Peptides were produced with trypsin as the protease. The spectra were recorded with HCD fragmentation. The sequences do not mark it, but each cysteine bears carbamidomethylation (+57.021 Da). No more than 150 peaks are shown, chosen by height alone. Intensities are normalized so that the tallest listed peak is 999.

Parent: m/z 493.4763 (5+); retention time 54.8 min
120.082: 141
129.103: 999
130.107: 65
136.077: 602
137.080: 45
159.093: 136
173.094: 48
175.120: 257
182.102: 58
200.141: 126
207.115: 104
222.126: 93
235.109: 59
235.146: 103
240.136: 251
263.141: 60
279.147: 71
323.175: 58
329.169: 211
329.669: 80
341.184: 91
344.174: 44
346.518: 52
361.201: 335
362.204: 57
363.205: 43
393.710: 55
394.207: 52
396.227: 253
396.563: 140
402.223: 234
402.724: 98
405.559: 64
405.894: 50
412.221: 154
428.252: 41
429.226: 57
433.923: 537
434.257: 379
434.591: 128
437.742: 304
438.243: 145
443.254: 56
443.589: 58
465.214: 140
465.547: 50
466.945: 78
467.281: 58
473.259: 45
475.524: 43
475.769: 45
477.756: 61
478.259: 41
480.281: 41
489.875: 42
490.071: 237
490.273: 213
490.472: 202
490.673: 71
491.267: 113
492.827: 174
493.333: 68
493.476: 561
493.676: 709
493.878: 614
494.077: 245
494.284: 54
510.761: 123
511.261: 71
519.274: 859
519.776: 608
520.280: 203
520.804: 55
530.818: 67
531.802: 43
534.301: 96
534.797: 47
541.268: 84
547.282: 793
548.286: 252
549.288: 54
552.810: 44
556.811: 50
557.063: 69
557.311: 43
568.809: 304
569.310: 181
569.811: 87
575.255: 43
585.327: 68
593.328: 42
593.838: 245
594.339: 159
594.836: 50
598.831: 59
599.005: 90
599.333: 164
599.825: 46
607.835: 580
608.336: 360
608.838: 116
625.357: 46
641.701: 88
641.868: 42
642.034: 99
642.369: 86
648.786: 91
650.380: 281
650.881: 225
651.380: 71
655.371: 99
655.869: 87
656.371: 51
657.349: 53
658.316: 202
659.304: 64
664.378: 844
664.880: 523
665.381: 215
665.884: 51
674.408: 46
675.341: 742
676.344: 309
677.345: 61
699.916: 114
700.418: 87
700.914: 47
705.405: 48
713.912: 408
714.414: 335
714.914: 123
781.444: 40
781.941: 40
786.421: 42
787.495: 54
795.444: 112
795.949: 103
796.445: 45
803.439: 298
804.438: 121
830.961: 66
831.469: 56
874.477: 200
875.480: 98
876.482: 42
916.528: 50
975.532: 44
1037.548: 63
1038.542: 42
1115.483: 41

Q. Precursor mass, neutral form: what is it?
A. First m/z − 1.00728, then × 5: 2462.345 Da.

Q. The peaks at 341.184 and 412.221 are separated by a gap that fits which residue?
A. Subtraction gives 71.037, which matches the residue mass of alanine (A) (71.037).

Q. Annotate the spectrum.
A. 175.12 (y1 +R), 361.20 (y2 +W), 547.28 (y3 +W), 675.34 (y4 +Q), 803.44 (y5 +K), 402.22 (y5++), 874.48 (y6 +A), 437.74 (y6++), 1037.55 (y7 +Y), 519.27 (y7++), 346.52 (y7+++), 568.81 (y8++ +V), 625.36 (y9++ +L), 599.01 (y13+++), 641.70 (y14+++ +K), 240.14 (b2 +(pyro)-QK), 341.18 (b3 +T), 412.22 (b4 +A), 541.27 (b5 +E), 477.76 (b8++ +KER), 534.30 (b9++ +L), 607.84 (b10++ +F), 405.56 (b10+++), 664.38 (b11++ +L), 443.25 (b11+++), 713.91 (b12++ +V), 795.44 (b13++ +Y), 830.96 (b14++ +A), 344.17 (y2-NH3), 658.32 (y4-NH3), 393.71 (y5-NH3++), 429.23 (y6-NH3++), 510.76 (y7-NH3++), 222.13 (b2-H2O), 323.18 (b3-H2O), 598.83 (b10-H2O++), 655.37 (b11-H2O++), 705.41 (b12-NH3++), 489.88 (precursor-H2O^5), 490.07 (precursor-NH3^5), 493.48 (precursor^5), 173.09 (int TA), 200.14 (int AK), 207.12 (int YA-CO), 235.11 (int YA), 235.15 (int VY-CO), 263.14 (int VY), 363.21 (int YAK), 491.27 (int YAKQ), 120.08 (immonium F), 136.08 (immonium Y), 159.09 (immonium W), 137.08 (immonium Y isotope), 362.20 (y2 isotope), 402.72 (y5++ isotope), 405.89 (b10+++ isotope), 438.24 (y6++ isotope), 443.59 (b11+++ isotope), 478.26 (b8++ isotope), 490.27 (precursor-NH3^5 isotope), 490.47 (precursor-NH3^5 2nd isotope), 490.67 (precursor-NH3^5 3rd isotope), 493.68 (precursor^5 isotope), 493.88 (precursor^5 2nd isotope), 494.08 (precursor^5 3rd isotope), 511.26 (y7-NH3++ isotope), 519.78 (y7++ isotope), 520.28 (y7++ 2nd isotope), 548.29 (y3 isotope), 549.29 (y3 2nd isotope), 569.31 (y8++ isotope), 569.81 (y8++ 2nd isotope), 599.33 (y13+++ isotope), 608.34 (b10++ isotope), 608.84 (b10++ 2nd isotope), 642.03 (y14+++ isotope), 642.37 (y14+++ 2nd isotope), 655.87 (b11-H2O++ isotope), 656.37 (b11-H2O++ 2nd isotope), 664.88 (b11++ isotope), 665.38 (b11++ 2nd isotope), 665.88 (b11++ 3rd isotope), 676.34 (y4 isotope), 677.35 (y4 2nd isotope), 714.41 (b12++ isotope), 714.91 (b12++ 2nd isotope), 795.95 (b13++ isotope), 796.45 (b13++ 2nd isotope), 804.44 (y5 isotope), 831.47 (b14++ isotope), 875.48 (y6 isotope), 876.48 (y6 2nd isotope)

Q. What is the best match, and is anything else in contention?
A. (pyro)-QKTAEKERLFLVYAKQWWR (99%)

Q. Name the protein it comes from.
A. Centrosomal protein of 76 kDa (CEP76, Q8TAP6), residues 274 to 292.

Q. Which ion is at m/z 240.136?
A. Peak at m/z 240.136, assigned b2: the first 2 residues (QK), charge 1+.

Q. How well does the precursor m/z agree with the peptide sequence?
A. Calc. m/z 493.4717, error +9.3 ppm.

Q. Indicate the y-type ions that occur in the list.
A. y1, y2, y3, y4, y5, y6, y7, y8, y9, y13 and y14.